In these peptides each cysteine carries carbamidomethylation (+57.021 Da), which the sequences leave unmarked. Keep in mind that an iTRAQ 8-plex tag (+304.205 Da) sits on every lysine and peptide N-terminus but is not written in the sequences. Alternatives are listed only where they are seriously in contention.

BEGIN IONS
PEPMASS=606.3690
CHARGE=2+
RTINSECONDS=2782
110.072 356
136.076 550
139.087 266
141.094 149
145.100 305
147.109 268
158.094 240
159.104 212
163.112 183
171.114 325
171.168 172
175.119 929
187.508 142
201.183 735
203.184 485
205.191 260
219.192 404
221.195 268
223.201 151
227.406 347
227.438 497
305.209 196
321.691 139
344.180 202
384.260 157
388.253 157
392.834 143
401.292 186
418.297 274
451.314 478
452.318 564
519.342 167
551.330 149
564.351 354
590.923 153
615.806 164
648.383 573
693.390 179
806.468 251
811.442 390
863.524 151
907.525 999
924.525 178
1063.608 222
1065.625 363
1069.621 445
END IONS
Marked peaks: y1 +R = 175.119, y3 +LI = 401.292, y4 +Y = 564.351, y5 +E = 693.390, y6 +L = 806.468, b2 +TL = 519.342, b3 +E = 648.383, b4 +Y = 811.442, b5 +L = 924.525, y1-NH3 = 158.094, y3-NH3 = 384.260, immonium Y = 136.076, intact tag = 305.209
Sequences that fit:
#1 TLEYLIR | 50%
#2 TLEYLLR | 50%
Leucine and isoleucine cannot be told apart here.

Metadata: The analysed material came from Capra hircus. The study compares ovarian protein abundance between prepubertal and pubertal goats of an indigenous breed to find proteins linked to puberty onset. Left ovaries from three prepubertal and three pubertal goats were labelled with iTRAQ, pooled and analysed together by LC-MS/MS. Experimental condition: strain: Anhui white goat; material: ovary; itraq mix: prepubertal and pubertal ovaries. The proteins underwent trypsin digestion. The instrument in this experiment was Q Exactive HF.